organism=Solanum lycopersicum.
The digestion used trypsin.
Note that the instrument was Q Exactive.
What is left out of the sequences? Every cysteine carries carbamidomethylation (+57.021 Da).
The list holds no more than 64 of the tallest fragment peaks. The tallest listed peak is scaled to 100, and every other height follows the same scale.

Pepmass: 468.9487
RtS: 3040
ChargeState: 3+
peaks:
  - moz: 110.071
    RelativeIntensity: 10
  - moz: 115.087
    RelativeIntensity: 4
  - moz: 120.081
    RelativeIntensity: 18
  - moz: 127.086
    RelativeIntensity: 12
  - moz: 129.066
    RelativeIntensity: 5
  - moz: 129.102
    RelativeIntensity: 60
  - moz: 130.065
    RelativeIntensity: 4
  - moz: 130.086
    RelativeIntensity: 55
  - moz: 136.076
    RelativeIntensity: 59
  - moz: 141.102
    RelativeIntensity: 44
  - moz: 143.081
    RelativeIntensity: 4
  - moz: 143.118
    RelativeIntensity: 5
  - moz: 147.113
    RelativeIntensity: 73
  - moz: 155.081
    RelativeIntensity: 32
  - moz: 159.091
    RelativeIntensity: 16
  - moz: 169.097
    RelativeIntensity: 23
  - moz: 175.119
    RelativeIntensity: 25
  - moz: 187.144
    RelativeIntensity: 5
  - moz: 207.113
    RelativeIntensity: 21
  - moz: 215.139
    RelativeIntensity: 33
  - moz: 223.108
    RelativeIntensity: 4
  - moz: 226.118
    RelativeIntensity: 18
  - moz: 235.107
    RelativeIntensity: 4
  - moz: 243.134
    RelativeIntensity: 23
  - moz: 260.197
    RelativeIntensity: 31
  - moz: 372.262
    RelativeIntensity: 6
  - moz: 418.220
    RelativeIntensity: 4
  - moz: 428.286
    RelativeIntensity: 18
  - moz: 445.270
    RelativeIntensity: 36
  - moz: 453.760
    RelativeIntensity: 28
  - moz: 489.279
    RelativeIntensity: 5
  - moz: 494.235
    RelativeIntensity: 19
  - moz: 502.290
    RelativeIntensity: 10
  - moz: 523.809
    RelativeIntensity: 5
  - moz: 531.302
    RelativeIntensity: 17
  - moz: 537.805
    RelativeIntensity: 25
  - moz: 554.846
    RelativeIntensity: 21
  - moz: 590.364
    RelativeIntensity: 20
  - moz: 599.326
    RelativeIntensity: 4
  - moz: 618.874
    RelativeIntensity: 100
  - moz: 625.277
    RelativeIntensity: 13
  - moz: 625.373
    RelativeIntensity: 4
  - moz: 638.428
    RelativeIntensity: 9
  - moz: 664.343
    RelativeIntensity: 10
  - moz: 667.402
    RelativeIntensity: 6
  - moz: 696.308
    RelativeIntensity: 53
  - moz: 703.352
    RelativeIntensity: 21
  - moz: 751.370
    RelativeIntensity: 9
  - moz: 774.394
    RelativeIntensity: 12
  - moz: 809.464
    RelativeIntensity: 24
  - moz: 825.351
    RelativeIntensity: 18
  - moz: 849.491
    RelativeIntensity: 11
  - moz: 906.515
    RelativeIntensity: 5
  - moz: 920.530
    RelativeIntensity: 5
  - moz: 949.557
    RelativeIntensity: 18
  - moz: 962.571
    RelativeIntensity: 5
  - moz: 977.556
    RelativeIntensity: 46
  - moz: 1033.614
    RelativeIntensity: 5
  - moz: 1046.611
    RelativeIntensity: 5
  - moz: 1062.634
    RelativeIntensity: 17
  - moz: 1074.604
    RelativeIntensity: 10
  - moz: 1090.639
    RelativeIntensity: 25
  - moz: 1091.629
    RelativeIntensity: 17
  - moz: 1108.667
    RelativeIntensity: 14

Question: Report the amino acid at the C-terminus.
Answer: Lysine, i.e. K.

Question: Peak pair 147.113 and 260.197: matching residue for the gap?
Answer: A gap of 113.084 fits leucine or isoleucine (L/I), residue mass 113.084.

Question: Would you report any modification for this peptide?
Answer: None.

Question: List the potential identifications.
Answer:
* APGAGSAVRPLPALK	very high, 99%

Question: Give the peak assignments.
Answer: 618.874 [y13++], 147.113 [y1], 129.102 [y1-H2O], 130.086 [y1-NH3], 977.556 [b11], 141.102 [a2], 445.270 [y14+++], 155.081 [int. PG], 260.197 [y2], 537.805 [b12++], 169.097 [b2], 554.846 [y11++], 590.364 [y12++], 494.235 [b7-H2O], 226.118 [b3], 949.557 [a11], 428.286 [y4], 127.086 [int. PG-CO], 1074.604 [b12], 638.428 [y6], 667.402 [y14++], 489.279 [b11++], 129.066 [int. GA], 1046.611 [a12]